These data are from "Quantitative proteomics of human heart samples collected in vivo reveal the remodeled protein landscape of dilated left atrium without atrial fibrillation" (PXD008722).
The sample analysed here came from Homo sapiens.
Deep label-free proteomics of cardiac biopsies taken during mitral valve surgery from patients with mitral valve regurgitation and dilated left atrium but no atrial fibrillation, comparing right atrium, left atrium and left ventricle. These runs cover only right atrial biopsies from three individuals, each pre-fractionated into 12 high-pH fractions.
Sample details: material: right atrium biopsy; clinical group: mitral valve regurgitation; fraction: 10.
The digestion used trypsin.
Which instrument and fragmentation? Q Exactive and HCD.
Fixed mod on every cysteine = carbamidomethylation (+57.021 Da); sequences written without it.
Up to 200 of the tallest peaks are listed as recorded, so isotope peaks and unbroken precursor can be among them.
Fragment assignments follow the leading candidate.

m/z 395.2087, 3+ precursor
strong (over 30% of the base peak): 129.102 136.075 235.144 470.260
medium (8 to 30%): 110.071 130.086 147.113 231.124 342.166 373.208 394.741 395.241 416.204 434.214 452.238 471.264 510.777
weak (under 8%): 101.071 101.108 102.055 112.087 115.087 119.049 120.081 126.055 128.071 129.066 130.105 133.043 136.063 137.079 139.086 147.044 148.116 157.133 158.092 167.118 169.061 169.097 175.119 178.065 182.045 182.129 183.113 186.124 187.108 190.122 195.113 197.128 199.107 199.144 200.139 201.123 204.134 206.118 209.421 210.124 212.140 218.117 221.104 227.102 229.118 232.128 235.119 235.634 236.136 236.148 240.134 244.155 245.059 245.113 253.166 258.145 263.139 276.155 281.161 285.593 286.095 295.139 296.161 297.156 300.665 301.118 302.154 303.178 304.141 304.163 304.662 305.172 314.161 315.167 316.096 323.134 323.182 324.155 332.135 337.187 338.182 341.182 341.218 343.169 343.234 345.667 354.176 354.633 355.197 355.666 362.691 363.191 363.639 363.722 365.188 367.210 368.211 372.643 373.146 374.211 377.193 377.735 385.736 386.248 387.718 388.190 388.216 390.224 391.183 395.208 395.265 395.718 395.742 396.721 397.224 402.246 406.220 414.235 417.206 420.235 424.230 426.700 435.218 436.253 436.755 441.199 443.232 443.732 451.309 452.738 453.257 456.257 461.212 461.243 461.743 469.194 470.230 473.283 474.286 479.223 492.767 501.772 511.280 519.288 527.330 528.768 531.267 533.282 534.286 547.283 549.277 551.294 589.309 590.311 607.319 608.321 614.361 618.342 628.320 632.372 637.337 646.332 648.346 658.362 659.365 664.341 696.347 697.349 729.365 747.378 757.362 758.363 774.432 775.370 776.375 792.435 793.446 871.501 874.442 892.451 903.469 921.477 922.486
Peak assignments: 147.113 = y1 +K, 276.155 = y2 +E, 373.208 = y3 +P, 187.108 = y3++, 470.260 = y4 +P, 235.634 = y4++, 607.319 = y5 +H, 304.163 = y5++, 792.435 = y7 +GK, 921.477 = y8 +E, 461.243 = y8++, 510.777 = y9++ +V, 263.139 = b2 +YV, 129.102 = y1-H2O, 130.086 = y1-NH3, 258.145 = y2-H2O, 355.197 = y3-H2O, 589.309 = y5-H2O, 774.432 = y7-H2O, 387.718 = y7-H2O++, 903.469 = y8-H2O, 452.238 = y8-H2O++, 501.772 = y9-H2O++, 696.347 = b6-H2O, 235.144 = a2, 395.208 = parent+++, 167.118 = int PP-CO, 186.124 = int GK, 195.113 = int PP, 199.107 = int PE-CO, 201.123 = int VE-CO, 227.102 = int PE, 229.118 = int VE, 235.119 = int HP, 297.156 = int EGK-H2O, 315.167 = int EGK, 323.182 = int GKH, 324.155 = int PPE, 414.235 = int VEGK, 420.235 = int GKHP, 461.212 = int HPPE, 101.108 = Imm-K, 102.055 = Imm-E, 110.071 = Imm-H, 136.075 = Imm-Y, 130.105 = y1-H2O isotope, 137.079 = Imm-Y isotope, 148.116 = y1 isotope, 236.136 = y4++ isotope, 236.148 = a2 isotope, 304.662 = y5++ isotope, 374.211 = y3 isotope, 388.216 = y7-H2O++ isotope, 452.738 = y8-H2O++ isotope, 461.743 = y8++ isotope, 471.264 = y4 isotope, 511.280 = y9++ isotope, 590.311 = y5-H2O isotope, 608.321 = y5 isotope, 697.349 = b6-H2O isotope, 922.486 = y8 isotope
Proposed peptides:
  YVEGKHPPEK: 99%
Precursor mass error: +0.8 ppm; Intensity explained: 61%; Cleavages seen: 8 of 9; Source protein: Heat shock 70 kDa protein 12A (HSPA12A, O43301); Position in protein: 545-554; Organism: Homo sapiens; Measured neutral mass: 1182.604 Da